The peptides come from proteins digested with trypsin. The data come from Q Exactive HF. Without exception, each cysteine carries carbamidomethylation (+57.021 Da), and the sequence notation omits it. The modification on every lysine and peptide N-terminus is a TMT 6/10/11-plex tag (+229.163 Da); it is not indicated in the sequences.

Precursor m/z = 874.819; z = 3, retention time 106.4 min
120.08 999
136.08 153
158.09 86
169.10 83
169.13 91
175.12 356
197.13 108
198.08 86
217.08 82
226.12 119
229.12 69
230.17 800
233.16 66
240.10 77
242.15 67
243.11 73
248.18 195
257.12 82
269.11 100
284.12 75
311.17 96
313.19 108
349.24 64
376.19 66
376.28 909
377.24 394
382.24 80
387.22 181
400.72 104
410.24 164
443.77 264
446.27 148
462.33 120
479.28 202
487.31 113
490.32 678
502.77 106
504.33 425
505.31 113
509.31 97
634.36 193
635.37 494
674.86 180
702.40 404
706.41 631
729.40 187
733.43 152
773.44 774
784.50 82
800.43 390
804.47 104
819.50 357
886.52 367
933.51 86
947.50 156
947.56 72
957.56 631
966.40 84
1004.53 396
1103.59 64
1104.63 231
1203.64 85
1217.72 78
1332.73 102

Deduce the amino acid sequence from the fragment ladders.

The precursor appears at m/z 874.819 with charge 3+; its neutral mass is 2621.435 Da.

y series, C-terminal end first, starting from the mass of water plus a proton (19.018):
y1 376.28: +357.26 = K(+229.16)
y2 504.33: +128.05 = Q
y3 635.37: +131.04 = M
y4 706.41: +71.04 = A
y5 819.50: +113.09 = L/I
y6 947.56: +128.06 = Q
Intact peptide (MH+) less the final y ion: 1674.88 = residues left unassigned

Take a proton (1.007) as the start and read the b series from the N-terminus:
b1 377.24: +376.23 = F with the terminal +229.16
b2 490.32: +113.08 = L/I
b4 702.40: +212.08 = possibly D + P
b5 773.44: +71.04 = A
b6 886.52: +113.08 = L/I
b7 957.56: +71.04 = A
b8 1104.63: +147.07 = F
b9 1217.72: +113.09 = L/I
b10 1332.73: +115.01 = D

Given the precursor mass, the b ion at 1332.73 and the y ion at 947.56 break bonds that are 343.16 apart: residues left unassigned

From these steps alone: FL{212.08}ALAFLD{343.16}QLAMQK. L = Leu or Ile.

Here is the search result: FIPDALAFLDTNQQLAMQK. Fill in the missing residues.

212.08: PD, 212.080 by calculation
343.16: TNQ, 343.149 by calculation
Calculated mass 2621.429 Da; observed 2621.435 Da.

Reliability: secure
Identified fragments:
* 120.08 = imm F
* 217.08 = int. DT
* 229.12 = int. LD
* 230.17 = whole tag
* 242.15 = int. QL
* 243.11 = int. NQ
* 257.12 = int. QQ
* 284.12 = int. PDA
* 313.19 = int. QLA
* 349.24 = a1
* 376.19 = int. FLD
* 376.28 = y1
* 377.24 = b1
* 462.33 = a2
* 487.31 = y2-NH3
* 490.32 = b2
* 504.33 = y2
* 635.37 = y3
* 702.40 = b4
* 706.41 = y4
* 773.44 = b5
* 819.50 = y5
* 886.52 = b6
* 947.56 = y6
* 957.56 = b7
* 1104.63 = b8
* 1217.72 = b9
* 1332.73 = b10
Probable second peptide in the scan: QIEEAFGVSAAAPVGGVVVAAAAGAAAEAVEEK/4 at m/z 875.23, with y2 505.31, y3 634.36, b4 729.40, y4 733.43, b5 800.43, y5 804.47, y6 933.51, b7 1004.53, b8 1103.59, y10 1203.64